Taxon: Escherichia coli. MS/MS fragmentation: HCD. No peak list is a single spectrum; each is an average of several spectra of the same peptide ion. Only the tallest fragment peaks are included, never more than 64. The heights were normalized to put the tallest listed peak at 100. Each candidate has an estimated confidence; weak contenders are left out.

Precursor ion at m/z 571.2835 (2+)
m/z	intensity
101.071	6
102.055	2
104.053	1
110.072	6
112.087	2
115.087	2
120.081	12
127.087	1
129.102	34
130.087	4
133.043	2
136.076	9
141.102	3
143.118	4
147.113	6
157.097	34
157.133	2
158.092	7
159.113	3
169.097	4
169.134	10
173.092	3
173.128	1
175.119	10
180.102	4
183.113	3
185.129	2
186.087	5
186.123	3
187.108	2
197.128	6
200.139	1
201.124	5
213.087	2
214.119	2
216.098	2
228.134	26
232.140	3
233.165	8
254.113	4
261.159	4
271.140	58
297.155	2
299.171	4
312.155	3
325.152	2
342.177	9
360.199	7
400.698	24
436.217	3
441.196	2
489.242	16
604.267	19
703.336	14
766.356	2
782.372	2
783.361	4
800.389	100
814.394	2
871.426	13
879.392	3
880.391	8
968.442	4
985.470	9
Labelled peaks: imm(Q) = 101.071 | imm(E) = 102.055 | imm(R-NH3) = 112.087 | a1+ = 129.102 | internal-AP-CO = 141.102 | b1+ = 157.097 | y1-NH3+ = 158.092 | internal-AP = 169.097 | internal-PV-CO = 169.134 | y1+ = 175.119 | internal-NA = 186.087 | internal-PV = 197.128 | y2+ = 232.140 | b2-NH3+ = 254.113 | b2+ = 271.140 | internal-PVD = 312.155 | b3-NH3+ = 325.152 | b3+ = 342.177 | y3+ = 360.199 | y7++ = 400.698 | y8++ = 436.217 | internal-PVDE = 441.196 | y4+ = 489.242 | y5+ = 604.267 | y6+ = 703.336 | b7+ = 782.372 | y7-NH3+ = 783.361 | y7+ = 800.389 | y8+ = 871.426 | y9-NH3+ = 968.442 | y9+ = 985.470
Best hit: [Carbamyl]-LNAPVDEQGR
Confidence: 99%
Mods: carbamylation on the N-terminus
Molecular formula: C46H76N16O18
Monoisotopic mass: 1140.5524 Da
Bonds covered: 9 of 9
From protein: Phosphate acetyltransferase (pta, P0A9M8)
Residues: 175-184
Residues whose order the peaks leave open: none